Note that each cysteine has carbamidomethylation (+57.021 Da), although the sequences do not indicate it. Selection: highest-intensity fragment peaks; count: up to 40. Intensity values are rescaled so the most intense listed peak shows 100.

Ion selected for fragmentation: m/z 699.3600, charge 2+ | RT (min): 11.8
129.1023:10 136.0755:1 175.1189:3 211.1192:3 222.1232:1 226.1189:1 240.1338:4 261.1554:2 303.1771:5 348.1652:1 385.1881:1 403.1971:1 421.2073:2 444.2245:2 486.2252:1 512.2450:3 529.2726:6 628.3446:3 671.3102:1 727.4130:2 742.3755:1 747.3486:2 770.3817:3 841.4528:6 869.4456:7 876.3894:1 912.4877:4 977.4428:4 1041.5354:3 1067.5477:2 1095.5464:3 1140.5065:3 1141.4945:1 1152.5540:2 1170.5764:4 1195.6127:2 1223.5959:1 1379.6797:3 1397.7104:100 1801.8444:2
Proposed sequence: AREEANVVPEGAR
Est. probability: 0.99
Mods: none | Precursor mass error: -0.3 ppm | Neutral mass: 1396.705 Da | Residues the ladder does not order: A1-R2, P9-E10
Identified fragments:
129.1023 10 none
136.0755 1 none
175.1189 3 y1
211.1192 3 b2-NH3
222.1232 1 none
226.1189 1 none
240.1338 4 none
261.1554 2 none
303.1771 5 y3
348.1652 1 none
385.1881 1 none
403.1971 1 none
421.2073 2 none
444.2245 2 none
486.2252 1 b4
512.2450 3 y5-NH3
529.2726 6 y5
628.3446 3 y6
671.3102 1 b6
727.4130 2 y7
742.3755 1 none
747.3486 2 none
770.3817 3 b7
841.4528 6 y8
869.4456 7 b8
876.3894 1 none
912.4877 4 y9
977.4428 4 none
1041.5354 3 y10
1067.5477 2 a10
1095.5464 3 b10
1140.5065 3 none
1141.4945 1 none
1152.5540 2 b11
1170.5764 4 y11
1195.6127 2 a12
1223.5959 1 b12
1379.6797 3 none
1397.7104 100 p
1801.8444 2 none
Likely also present: EKYTEDEELNK (2+, m/z 699.33): 261.1554: y2; 421.2073: b3; 747.3486: y6; 876.3894: y7; 977.4428: y8; 1140.5065: y9

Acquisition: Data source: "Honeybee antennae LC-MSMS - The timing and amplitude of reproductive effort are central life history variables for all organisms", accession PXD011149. The material is from Apis mellifera. The protein sample was treated with trypsin for digestion. What were the spectra measured on? Q Exactive.